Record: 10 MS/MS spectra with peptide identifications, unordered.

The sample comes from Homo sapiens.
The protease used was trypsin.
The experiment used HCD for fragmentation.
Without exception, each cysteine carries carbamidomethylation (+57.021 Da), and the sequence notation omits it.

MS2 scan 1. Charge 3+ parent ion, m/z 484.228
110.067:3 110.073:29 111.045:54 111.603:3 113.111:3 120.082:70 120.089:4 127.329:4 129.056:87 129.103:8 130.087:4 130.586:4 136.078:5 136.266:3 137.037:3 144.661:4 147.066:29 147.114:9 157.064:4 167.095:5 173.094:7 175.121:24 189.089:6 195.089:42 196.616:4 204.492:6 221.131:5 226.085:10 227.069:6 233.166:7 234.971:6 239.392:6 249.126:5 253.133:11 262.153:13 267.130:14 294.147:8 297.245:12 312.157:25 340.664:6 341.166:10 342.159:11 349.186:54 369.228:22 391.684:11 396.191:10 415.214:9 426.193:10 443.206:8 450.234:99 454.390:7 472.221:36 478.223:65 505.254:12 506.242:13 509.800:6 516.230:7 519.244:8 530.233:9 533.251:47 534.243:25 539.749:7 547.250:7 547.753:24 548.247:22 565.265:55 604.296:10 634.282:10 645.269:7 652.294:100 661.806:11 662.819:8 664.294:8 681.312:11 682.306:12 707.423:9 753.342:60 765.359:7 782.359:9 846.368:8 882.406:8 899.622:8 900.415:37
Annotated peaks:
ion	m/z
H immonium	110.07
F immonium	120.08
GH-CO internal	167.10
y1+	175.12
TS internal	189.09
GH internal	195.09
FT-CO internal	221.13
b2-H2O+	226.09
b2-NH3+	227.07
FT internal	249.13
y2+	262.15
b5-H2O++	267.13
b6-H2O++	340.66
GHF internal	342.16
y3+	349.19
b7-NH3++	391.68
b4-H2O+	396.19
GHFT internal	443.21
y4+	450.23
parent-H2O+++	478.22
y9++	519.24
b5-H2O+	533.25
b5-NH3+	534.24
y5-H2O+	547.25
y10++	547.75
y5+	565.27
y11++	604.30
y6-H2O+	634.28
y6+	652.29
y12++	661.81
b6-NH3+	681.31
y7+	753.34
b7-NH3+	782.36
y8-H2O+	882.41
y8+	900.42
Ranked matches:
#1 QN[Deamidated]LGHFTSDTSSR | strong
#2 Q[Deamidated]NLGHFTSDTSSR | very weak
Positional isomers that this scan does not fully resolve.
Modifications: deamidation on N2
Measured neutral mass: 1449.662 Da

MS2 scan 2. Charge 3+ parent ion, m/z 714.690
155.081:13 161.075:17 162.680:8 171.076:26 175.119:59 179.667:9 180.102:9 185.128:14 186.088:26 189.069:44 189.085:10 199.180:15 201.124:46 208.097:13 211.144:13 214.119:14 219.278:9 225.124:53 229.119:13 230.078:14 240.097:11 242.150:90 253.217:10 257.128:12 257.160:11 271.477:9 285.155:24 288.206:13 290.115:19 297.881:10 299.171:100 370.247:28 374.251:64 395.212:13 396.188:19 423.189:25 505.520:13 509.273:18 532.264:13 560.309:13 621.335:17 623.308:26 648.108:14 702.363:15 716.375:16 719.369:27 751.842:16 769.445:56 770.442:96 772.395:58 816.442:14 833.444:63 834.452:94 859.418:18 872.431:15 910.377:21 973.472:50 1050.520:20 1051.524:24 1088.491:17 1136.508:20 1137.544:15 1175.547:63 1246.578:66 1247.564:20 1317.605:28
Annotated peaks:
ion	m/z
y1+	175.12
GVG internal	214.12
b2-NH3+	225.12
b2+	242.15
QGV internal	285.16
b3+	299.17
y3+	374.25
b6-NH3+	509.27
y15++	751.84
y7+	772.40
y8+	859.42
y18++	872.43
y9+	973.47
y10+	1088.49
y11+	1175.55
y12+	1246.58
y13+	1317.61
Ranked matches:
#1 LQGVGALGQAASDNSGPEDAKR isolated at M+1 | strong
Modifications: none
Measured neutral mass: 2141.048 Da (M+1 peak)

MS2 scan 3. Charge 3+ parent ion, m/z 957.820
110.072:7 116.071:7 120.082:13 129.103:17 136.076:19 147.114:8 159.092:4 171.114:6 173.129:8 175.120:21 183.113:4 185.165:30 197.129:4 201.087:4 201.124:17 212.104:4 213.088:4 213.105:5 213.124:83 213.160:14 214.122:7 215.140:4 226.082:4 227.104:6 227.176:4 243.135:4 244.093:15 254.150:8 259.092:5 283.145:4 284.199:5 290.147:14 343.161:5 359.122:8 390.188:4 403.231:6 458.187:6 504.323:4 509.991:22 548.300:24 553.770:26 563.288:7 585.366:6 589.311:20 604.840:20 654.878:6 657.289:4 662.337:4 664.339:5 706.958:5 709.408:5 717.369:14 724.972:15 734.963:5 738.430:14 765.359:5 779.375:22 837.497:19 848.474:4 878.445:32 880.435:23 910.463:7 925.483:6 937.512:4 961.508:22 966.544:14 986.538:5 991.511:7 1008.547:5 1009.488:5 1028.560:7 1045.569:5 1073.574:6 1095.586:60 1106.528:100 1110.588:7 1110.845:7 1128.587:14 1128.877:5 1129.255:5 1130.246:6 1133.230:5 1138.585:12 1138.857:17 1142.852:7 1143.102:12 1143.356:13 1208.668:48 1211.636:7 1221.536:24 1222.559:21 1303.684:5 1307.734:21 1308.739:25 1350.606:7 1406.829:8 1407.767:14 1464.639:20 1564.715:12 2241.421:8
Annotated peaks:
ion	m/z
H immonium	110.07
F immonium	120.08
Y immonium	136.08
W immonium	159.09
b2+	171.11
y1+	175.12
VI-CO internal	185.17
DP internal	213.09
VI internal	213.16
EL-CO internal	215.14
NE-H2O internal	226.08
PE internal	227.10
II internal	227.18
EL internal	243.14
NE internal	244.09
EE internal	259.09
b3+	284.20
y2+	290.15
VNE internal	343.16
NED internal	359.12
y3+	403.23
VNED internal	458.19
b10++	548.30
y8++	553.77
y4+	589.31
b11++	604.84
y5+	717.37
b7+	738.43
b8+	837.50
y6+	880.44
b9+	966.54
y7+	1009.49
b10+	1095.59
y8+	1106.53
b11+	1208.67
b12+	1307.73
b12+ M+1	1308.74
y10+	1350.61
y11+	1464.64
Ranked matches:
#1 AVIIHGFVEELVVNEDPEYQWIDR isolated at M+1 | strong
Modifications: none
Measured neutral mass: 2870.438 Da (M+1 peak)

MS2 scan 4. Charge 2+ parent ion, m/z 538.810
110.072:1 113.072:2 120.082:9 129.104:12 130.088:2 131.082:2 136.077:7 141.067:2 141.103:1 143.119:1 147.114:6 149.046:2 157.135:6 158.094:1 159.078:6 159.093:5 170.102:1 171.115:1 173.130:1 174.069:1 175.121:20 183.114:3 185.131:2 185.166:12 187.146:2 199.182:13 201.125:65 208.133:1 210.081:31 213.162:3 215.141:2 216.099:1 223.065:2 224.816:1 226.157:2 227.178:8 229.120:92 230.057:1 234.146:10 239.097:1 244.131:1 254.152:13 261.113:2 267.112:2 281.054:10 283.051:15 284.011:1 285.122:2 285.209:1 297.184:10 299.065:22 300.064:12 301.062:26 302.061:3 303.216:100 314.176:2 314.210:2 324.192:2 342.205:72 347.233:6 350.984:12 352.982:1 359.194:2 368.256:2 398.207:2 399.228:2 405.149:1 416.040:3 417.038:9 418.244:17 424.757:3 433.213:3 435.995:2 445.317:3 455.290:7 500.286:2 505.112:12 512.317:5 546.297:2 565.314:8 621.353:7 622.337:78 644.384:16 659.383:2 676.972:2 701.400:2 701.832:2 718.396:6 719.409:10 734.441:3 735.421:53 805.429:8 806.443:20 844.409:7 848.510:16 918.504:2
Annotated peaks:
ion	m/z
F immonium	120.08
LG-CO internal	143.12
y1-NH3+	158.09
LG internal	171.12
y1+	175.12
LL-CO internal	199.18
a2+	201.13
LL internal	227.18
b2+	229.12
N[Deamidated]K internal	244.13
y2+	303.22
a3+	314.21
b3-H2O+	324.19
b3+	342.21
y3+	418.24
y7++	424.76
LGFN[Deamidated] internal	433.21
b4+	455.29
b5+	512.32
y4+	565.31
y5+	622.34
b6+	659.38
y6-NH3+	718.40
y6+	735.42
y7+	848.51
Ranked matches:
#1 DLLLGFN[Deamidated]KR | strong
Modifications: deamidation on N7
Measured neutral mass: 1075.605 Da

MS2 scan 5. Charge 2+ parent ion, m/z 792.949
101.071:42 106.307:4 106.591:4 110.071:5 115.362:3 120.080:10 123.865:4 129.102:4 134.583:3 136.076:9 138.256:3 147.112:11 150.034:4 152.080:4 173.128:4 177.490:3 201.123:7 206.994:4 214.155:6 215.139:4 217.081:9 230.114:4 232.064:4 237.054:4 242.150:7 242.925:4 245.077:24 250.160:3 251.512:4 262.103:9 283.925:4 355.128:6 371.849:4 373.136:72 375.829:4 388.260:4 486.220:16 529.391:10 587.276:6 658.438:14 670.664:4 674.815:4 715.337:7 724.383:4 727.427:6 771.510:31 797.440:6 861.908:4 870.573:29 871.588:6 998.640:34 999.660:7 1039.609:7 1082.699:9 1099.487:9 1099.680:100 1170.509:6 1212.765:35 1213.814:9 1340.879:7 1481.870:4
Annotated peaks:
ion	m/z
Q immonium	101.07
y1-H2O+	129.10
y1+	147.11
QI-CO internal	214.16
IT internal	215.14
a2+	217.08
TQ internal	230.11
QI internal	242.15
b2+	245.08
b3-H2O+	355.13
b3+	373.14
b4+	486.22
y4+	529.39
b5+	587.28
b6+	715.34
y6+	771.51
y7+	870.57
y8+	998.64
y9+	1099.68
y10+	1212.77
Ranked matches:
#1 DEQITQVLELLRK | very strong
Modifications: none
Measured neutral mass: 1583.883 Da

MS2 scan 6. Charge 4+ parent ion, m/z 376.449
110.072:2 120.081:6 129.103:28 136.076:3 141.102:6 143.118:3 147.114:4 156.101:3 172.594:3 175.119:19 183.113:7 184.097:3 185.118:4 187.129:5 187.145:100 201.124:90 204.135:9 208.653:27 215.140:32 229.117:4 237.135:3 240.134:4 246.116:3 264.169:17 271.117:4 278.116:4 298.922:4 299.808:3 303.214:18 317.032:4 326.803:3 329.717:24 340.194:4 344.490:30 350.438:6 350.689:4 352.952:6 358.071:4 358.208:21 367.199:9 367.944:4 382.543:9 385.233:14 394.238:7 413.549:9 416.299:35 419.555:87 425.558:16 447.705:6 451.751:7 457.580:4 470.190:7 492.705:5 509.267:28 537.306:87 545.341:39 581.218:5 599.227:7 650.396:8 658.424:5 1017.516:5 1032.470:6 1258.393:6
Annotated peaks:
ion	m/z
y1+	175.12
a2+	201.12
y3++	208.65
b2+	229.12
y4-H2O++	264.17
y2+	303.21
y5++	329.72
y9+++	382.54
y6-H2O++	385.23
y6++	394.24
y3+	416.30
y10+++	425.56
y7++	451.75
y8++	509.27
y4+	545.34
y5+	658.42
y8+	1017.52
Ranked matches:
#1 DLEKDDELELKR | very strong
Modifications: none
Measured neutral mass: 1501.767 Da

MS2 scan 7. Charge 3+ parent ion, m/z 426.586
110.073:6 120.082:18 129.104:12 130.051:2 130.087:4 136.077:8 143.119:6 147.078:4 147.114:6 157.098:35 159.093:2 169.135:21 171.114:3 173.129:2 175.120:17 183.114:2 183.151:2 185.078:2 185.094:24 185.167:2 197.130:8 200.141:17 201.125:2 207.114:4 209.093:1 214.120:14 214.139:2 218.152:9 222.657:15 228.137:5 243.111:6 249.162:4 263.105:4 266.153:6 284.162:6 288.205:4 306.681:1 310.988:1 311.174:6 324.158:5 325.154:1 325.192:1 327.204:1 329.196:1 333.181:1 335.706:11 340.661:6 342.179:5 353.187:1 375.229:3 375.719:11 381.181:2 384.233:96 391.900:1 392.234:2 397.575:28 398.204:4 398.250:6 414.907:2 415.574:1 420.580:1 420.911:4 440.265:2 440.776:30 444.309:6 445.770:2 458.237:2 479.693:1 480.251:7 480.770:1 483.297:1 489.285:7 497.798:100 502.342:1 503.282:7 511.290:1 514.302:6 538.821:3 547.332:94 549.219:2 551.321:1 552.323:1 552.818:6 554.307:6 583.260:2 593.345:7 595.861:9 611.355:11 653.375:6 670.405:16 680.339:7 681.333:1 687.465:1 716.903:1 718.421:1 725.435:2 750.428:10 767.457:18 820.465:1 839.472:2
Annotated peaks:
ion	m/z
a2+	157.10
PV-CO internal	169.14
y1+	175.12
b2+	185.09
PV internal	197.13
NL-CO internal	200.14
VN internal	214.12
y3++	222.66
NL internal	228.14
b3-H2O+	266.15
b3+	284.16
PVN internal	311.17
PPE internal	324.16
NLP internal	325.19
VNL internal	327.20
y5++	335.71
y6-H2O++	375.23
y6-NH3++	375.72
b4-NH3+	381.18
y6++	384.23
y10+++	397.58
b4+	398.20
parent-H2O+++	420.58
parent-NH3+++	420.91
y7++	440.78
y3+	444.31
a5+	483.30
y8-NH3++	489.29
y8++	497.80
b5+	511.29
y9-NH3++	538.82
y9++	547.33
b10++	552.32
PPELR internal	593.35
y10++	595.86
y5-NH3+	653.38
y5+	670.41
y6-NH3+	750.43
y6+	767.46
Ranked matches:
#1 SPVNLPPELRR | very strong
Modifications: none
Measured neutral mass: 1276.736 Da

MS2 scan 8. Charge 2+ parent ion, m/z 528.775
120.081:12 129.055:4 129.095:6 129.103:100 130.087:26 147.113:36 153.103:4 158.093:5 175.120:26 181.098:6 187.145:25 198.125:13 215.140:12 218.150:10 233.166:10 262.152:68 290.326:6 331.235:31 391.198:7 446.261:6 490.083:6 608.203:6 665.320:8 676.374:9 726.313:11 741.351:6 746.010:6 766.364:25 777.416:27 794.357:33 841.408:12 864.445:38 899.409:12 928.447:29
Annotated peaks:
ion	m/z
F immonium	120.08
y1-H2O+	129.10
y1-NH3+	130.09
y1+	147.11
b2-H2O+	198.13
y2+	218.15
y3+	331.24
y4+	446.26
b6+	726.31
y7-CH4SO+	777.42
y7+	841.41
y8-CH4SO+	864.45
y8+	928.45
Ranked matches:
#1 KSTFM[Oxidation]DLAK | very strong
Modifications: oxidation on M5
Measured neutral mass: 1055.535 Da

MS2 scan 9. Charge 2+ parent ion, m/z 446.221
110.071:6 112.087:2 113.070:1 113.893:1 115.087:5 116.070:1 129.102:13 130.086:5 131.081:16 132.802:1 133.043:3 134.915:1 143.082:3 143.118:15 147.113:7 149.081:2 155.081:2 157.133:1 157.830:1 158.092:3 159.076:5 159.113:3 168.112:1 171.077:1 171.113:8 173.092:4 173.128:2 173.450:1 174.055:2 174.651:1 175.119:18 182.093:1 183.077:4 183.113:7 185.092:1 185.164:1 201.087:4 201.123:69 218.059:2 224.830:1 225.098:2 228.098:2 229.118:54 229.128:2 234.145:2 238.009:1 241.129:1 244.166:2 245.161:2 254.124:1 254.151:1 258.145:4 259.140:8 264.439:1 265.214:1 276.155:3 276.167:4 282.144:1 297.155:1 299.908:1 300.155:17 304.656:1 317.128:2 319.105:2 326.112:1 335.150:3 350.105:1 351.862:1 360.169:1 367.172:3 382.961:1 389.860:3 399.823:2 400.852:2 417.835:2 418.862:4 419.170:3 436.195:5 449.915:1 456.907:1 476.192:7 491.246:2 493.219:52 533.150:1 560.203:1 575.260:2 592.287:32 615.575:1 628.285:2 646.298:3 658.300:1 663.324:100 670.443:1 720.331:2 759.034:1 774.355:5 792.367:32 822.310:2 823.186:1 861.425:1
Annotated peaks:
ion	m/z
R-NH3 immonium	112.09
C(cam) immonium	133.04
AV-CO internal	143.12
y1-NH3+	158.09
AV internal	171.11
EA-CO internal	173.09
y1+	175.12
EA-H2O internal	183.08
EA internal	201.09
a2+	201.12
GC internal	218.06
b2+	229.12
y2-NH3+	259.14
y2+	276.17
b3-H2O+	282.14
b3+	300.16
VGC internal	317.13
GCT internal	319.11
y3-NH3+	419.17
y3+	436.20
y4-NH3+	476.19
y4+	493.22
y5-NH3+	575.26
y5+	592.29
y6-NH3+	646.30
y6+	663.32
y7-H2O+	774.36
y7+	792.37
Ranked matches:
#1 VEAVGCTR | very strong
Modifications: only the fixed ones
Measured neutral mass: 890.427 Da

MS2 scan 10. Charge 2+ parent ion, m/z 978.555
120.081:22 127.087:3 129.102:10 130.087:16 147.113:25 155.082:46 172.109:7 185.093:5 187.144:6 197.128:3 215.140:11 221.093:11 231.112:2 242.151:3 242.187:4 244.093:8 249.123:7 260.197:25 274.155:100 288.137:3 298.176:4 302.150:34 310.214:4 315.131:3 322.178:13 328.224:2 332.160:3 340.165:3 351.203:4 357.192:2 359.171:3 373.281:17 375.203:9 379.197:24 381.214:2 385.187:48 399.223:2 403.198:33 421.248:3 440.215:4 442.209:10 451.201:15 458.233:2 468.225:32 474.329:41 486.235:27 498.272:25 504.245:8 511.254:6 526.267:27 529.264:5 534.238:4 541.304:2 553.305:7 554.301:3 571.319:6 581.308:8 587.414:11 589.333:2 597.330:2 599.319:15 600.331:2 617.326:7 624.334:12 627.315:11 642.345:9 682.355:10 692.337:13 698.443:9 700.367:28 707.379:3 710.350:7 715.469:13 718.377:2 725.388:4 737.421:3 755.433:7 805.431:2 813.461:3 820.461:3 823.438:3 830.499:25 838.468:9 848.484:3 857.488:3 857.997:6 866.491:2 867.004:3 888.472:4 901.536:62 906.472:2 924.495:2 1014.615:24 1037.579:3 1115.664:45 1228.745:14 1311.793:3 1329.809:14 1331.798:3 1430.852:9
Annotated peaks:
ion	m/z
F immonium	120.08
PG-CO internal	127.09
y1-H2O+	129.10
y1-NH3+	130.09
y1+	147.11
PG internal	155.08
TL-CO internal	187.14
a2+	197.13
TL internal	215.14
FT-H2O internal	231.11
QI internal	242.15
y2-H2O+	242.19
DQ internal	244.09
FT internal	249.12
y2+	260.20
PGF internal	302.15
LTI-H2O internal	310.21
ADQ internal	315.13
b3+	322.18
LTI internal	328.22
a4+	351.20
y3+	373.28
b4+	379.20
PGFT internal	403.20
y4+	474.33
a5+	498.27
PGFTT internal	504.25
b5+	526.27
y5+	587.41
a6+	599.32
PGFTTL internal	617.33
b6+	627.32
y6-NH3+	698.44
b7-H2O+	710.35
y6+	715.47
b8-H2O+	823.44
y7+	830.50
y16-H2O++	857.49
y16++	866.49
y8+	901.54
y9+	1014.62
b10-H2O+	1037.58
y10+	1115.66
y11+	1228.75
y12-H2O+	1311.79
y12+	1329.81
y13+	1430.85
Ranked matches:
#1 [Gln->pyro-Glu]-QLPGFTTLTIADQITLLK | very strong
Modifications: cyclisation to pyroglutamate on the N-terminus
Measured neutral mass: 1955.095 Da